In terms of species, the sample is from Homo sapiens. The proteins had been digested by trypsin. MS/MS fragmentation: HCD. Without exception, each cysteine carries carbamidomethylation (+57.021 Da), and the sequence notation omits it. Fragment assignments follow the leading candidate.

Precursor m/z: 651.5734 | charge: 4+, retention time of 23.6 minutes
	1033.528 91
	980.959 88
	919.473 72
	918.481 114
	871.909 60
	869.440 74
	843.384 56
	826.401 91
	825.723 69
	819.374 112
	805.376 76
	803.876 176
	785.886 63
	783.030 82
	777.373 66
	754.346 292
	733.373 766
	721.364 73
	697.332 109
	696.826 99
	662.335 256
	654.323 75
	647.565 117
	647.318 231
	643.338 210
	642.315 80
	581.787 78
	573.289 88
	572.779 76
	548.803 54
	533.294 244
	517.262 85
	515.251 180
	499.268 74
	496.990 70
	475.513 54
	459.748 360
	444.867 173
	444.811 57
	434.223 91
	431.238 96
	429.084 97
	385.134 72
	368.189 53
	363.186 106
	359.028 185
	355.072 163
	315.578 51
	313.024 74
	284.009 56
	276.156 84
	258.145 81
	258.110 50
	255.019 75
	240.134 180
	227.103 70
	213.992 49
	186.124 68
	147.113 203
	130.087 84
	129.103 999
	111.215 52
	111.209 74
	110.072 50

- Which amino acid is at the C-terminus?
  K (lysine).

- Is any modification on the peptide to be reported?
  No, none to report.

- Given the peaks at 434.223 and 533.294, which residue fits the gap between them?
  Subtraction gives 99.071, which matches the residue mass of valine (V) (99.068).

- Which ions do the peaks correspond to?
  y1 147.113, y2 276.156, y3 363.186, y4 434.223, y5 533.294, y6 662.335, y7 733.373, y8 2+ 431.238, y9 918.481, y9 2+ 459.748, y10 1033.528, y10 2+ 517.262, y11 2+ 581.787, y13 2+ 696.826, y14 2+ 754.346, y15 2+ 803.876, y18 2+ 980.959, y18 3+ 654.323, y19 3+ 697.332, y21 3+ 783.030, y22 3+ 825.723, b2 2+ 129.103, b5 643.338, b7 869.440, b8 2+ 499.268, b9 2+ 548.803, b12 2+ 721.364, b13 2+ 785.886, b14 2+ 843.384, b15 2+ 871.909, y1-NH3 130.087, y2-H2O 258.145, y11-H2O 2+ 572.779, b13-NH3 2+ 777.373, prec-NH3 4+ 647.318, int GK 186.124, int EP 227.103, int EQ 258.110, prec-NH3 4+ iso1 647.565

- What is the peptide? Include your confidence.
  KKEQEPEKVDTEEDGKAEVASEK (0.99)

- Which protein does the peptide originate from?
  A-kinase anchor protein 12 (AKAP12, Q02952), residues 327 to 349.

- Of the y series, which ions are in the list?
  y1, y2, y3, y4, y5, y6, y7, y8, y9, y10, y11, y13, y14, y15, y18, y19, y21 and y22.

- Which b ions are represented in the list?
  b2, b5, b7, b8, b9, b12, b13, b14 and b15.